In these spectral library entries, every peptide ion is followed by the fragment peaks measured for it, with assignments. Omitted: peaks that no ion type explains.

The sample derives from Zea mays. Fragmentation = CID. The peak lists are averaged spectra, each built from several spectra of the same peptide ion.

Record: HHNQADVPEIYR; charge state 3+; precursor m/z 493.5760
677.351 [999] [y5]  703.279 [553] [b6]  580.299 [370] [y4]  451.257 [215] [y3]  758.402 [141] [y6-H2O]  352.142 [134] [b6 2+]  802.344 [134] [b7]  339.178 [132] [y5 2+]  776.420 [101] [y6]  588.252 [100] [b5]
891.445 [87] [y7]  517.218 [82] [b4]  686.253 [80] [b6-NH3]  774.353 [69] [a7]  275.118 [62] [b2]  338.173 [62] [y2]  371.151 [56] [b3-H2O]  660.328 [54] [y5-NH3]  259.112 [54] [b4 2+]  321.149 [48] [y2-NH3]
389.162 [41] [b3]  785.325 [36] [b7-NH3]  563.270 [33] [y4-NH3]  685.267 [31] [b6-H2O]  962.474 [27] [y8]
How sure: 0.99

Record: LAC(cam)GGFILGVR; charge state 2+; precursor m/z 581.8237
818.477 [999] [y8]  978.502 [560] [y9]  761.459 [248] [y7]  557.371 [230] [y5]  1049.540 [187] [y10]  704.433 [175] [y6]  489.757 [149] [y9 2+]  444.286 [108] [y4]  331.202 [89] [y3]  762.454 [75] [y7 iso1]
705.446 [68] [y6 iso1]  706.440 [53] [y6 iso2]  275.081 [51] [int(C(cam)GG)]
How sure: 0.99

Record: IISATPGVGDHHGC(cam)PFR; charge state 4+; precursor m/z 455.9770
636.284 [999] [y5]  773.338 [673] [y6]  619.768 [595] [y11 2+]  668.792 [406] [y12 2+ iso1]  668.292 [360] [y12 2+]  910.396 [222] [y7]  402.208 [221] [y3-NH3]  1082.442 [217] [y9]  387.168 [180] [y6 2+]  579.261 [178] [y4]
591.261 [177] [y10 2+]  419.233 [148] [y3]  611.267 [139] [y11-H2O 2+ iso1]  563.249 [136] [int(PGVGDH)]  541.725 [130] [y9 2+]  610.759 [122] [y11-H2O 2+]  260.116 [97] [int(SAT)]  296.188 [94] [b3-H2O]  718.821 [89] [y13 2+]  373.204 [88] [int(ISAT)]
533.217 [83] [y9-NH3 2+]  513.216 [81] [y8 2+]
How sure: 0.99